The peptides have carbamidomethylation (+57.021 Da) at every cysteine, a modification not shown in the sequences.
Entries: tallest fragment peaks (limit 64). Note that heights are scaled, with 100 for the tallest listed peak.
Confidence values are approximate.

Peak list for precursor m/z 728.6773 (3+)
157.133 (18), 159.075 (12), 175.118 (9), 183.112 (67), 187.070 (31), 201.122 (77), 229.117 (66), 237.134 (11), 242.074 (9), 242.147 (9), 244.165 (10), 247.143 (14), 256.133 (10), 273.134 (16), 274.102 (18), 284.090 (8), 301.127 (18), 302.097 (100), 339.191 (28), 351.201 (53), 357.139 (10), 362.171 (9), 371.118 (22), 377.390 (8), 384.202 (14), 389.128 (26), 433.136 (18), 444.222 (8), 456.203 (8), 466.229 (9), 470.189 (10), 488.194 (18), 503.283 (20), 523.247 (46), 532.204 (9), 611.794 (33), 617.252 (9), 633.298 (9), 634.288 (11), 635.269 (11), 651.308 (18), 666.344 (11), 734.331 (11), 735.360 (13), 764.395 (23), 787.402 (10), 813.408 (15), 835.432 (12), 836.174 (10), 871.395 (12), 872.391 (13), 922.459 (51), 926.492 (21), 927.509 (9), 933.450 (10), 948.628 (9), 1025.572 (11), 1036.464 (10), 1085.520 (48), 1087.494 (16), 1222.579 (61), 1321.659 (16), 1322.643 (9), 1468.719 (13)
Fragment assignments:
| m/z | ion |
|---|---|
| 351.201 | y3 |
| 466.229 | y4 |
| 523.247 | y5 |
| 651.308 | y6 |
| 764.395 | y7 |
| 835.432 | y8 |
| 922.459 | y9 |
| 1085.520 | y10 |
| 1222.579 | y11 |
| 611.794 | y11++ |
| 1321.659 | y12 |
| 1468.719 | y13 |
| 229.117 | b2 |
| 633.298 | y6-H2O |
| 634.288 | y6-NH3 |
| 201.122 | a2 |
| 159.075 | internal SA |
| 187.070 | internal GE |
| 237.134 | internal VH |
| 242.147 | internal LQ |
| 247.143 | internal VF |
| 273.134 | internal HY-CO |
| 274.102 | internal SGE |
| 301.127 | internal HY |
| 302.097 | internal GED |
| 362.171 | internal DVF |
| 384.202 | internal FVH |
| 389.128 | internal DSGE |
Leading candidate: LDSGEDVFVHYSALQGDGFK (confidence 99%)
PTMs: none; Theoretical neutral mass: 2183.0171 Da; Precursor error: -3.2 ppm; Bond coverage: 12 of 19; Observed mass: 2183.010 Da; Order not shown by the fragments: L1-D2, S3-V7, G18-K20

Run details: This one is from Nitrospira moscoviensis. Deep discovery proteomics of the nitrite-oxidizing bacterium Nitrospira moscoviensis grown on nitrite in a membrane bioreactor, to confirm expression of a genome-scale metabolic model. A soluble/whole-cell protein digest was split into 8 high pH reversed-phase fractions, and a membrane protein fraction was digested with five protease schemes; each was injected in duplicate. Sample details: run type: fraction series; strain: M-1; genome: NZ_CP011801.1; material: cells; medium: NOB mineral salts medium with nitrite; setting: membrane bioreactor, steady state; extract: soluble protein fraction, high pH reversed-phase fractionated; fraction: high pH fraction 4. Digest: trypsin. The instrument in this experiment was Q Exactive.